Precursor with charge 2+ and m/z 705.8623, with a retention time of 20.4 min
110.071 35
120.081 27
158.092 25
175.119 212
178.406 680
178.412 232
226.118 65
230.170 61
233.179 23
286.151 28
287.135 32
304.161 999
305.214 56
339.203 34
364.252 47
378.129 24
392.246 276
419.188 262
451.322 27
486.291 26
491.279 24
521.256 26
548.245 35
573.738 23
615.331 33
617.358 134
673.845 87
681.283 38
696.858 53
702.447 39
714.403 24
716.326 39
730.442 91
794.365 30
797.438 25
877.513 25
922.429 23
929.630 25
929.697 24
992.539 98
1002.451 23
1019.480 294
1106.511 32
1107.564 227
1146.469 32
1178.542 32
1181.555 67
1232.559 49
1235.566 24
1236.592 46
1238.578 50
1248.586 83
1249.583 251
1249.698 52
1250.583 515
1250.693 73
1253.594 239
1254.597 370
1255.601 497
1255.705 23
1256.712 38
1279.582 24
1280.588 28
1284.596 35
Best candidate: (tmtpro)-SPQIFDDER
Certainty: 0.99
Mods: a TMTpro tag on the N-terminus | Formula: C55[13C]7H96N14[15N]2O21 | Mass error: -0.8 ppm | Bond coverage: 8 of 8 | From protein: Unconventional myosin-Id (MYO1D, O94832) | Protein positions: 597-605
Peak annotations: 304.161 y2; 1019.480 y8; 392.246 b1; 419.188 y3; 1107.564 b7; 175.119 y1; 617.358 b3; 992.539 b6; 730.442 b4; 226.118 int PQ; 305.214 intact tag; 696.858 p-H2O^2; 364.252 a1; 702.447 a4; 716.326 int PQIFDD; 681.283 y5; 339.203 int PQI; 287.135 y2-NH3; 794.365 y6; 286.151 y2-H2O; 120.081 imm. F; 158.092 y1-NH3; 877.513 b5; 378.129 int FDD; 922.429 y7; 1002.451 y8-NH3

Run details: The sample comes from Homo sapiens. Recorded for this sample: strain: HCT116; material: cell lysate; extract: soluble fraction after 48-58 °C heat gradient; multiplexed treatments: water control, O-acetyl-ADP-ribose, ADP-ribose, nicotinamide, NAD, AMP (1 mM each). Proteolysis was carried out with trypsin. Spectra were acquired by HCD fragmentation; the instrument was Orbitrap Fusion Lumos.